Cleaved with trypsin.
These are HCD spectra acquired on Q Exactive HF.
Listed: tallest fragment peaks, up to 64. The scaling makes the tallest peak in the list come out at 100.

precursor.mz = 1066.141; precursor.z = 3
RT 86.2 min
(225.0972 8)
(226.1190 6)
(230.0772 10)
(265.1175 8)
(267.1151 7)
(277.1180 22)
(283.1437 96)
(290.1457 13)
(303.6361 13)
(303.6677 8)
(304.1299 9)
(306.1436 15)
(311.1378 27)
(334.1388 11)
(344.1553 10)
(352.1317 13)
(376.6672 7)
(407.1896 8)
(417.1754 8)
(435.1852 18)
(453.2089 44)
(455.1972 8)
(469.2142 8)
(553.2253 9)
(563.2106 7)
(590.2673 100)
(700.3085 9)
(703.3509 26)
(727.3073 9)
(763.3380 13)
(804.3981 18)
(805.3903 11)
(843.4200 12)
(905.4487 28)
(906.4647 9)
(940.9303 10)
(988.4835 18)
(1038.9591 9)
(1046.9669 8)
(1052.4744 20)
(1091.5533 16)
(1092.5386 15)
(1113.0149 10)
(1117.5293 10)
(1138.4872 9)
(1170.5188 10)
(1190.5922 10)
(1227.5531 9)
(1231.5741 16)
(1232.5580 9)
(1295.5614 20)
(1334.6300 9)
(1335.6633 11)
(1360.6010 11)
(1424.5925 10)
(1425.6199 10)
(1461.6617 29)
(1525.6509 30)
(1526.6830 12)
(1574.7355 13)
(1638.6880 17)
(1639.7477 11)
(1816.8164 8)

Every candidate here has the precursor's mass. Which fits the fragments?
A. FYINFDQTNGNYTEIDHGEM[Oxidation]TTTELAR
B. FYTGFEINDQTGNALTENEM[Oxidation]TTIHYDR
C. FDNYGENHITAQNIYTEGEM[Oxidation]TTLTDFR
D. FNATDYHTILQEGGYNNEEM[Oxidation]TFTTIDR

B = FYTGFEINDQTGNALTENEM[Oxidation]TTIHYDR.

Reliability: secure
Explained peaks: y2 290.1457; y3 453.2089; y4 590.2673; y5 703.3509; y6 804.3981; y7 905.4487; y8 1052.4744; y10 1295.5614; y11 1424.5925; y12 1525.6509; y12^2 763.3380; y16^2 940.9303; b2 311.1378; b4 469.2142; y8-CH4SO 988.4835; y9-CH4SO 1117.5293; y10-CH4SO 1231.5741; y12-CH4SO 1461.6617; y13-CH4SO 1574.7355; y18-NH3^2 1046.9669; b6-H2O 727.3073; a2 283.1437; ND internal 230.0772; YT internal 265.1175; FE internal 277.1180; TGF internal 306.1436; GFE internal 334.1388; TGNA internal 344.1553; TGFE internal 435.1852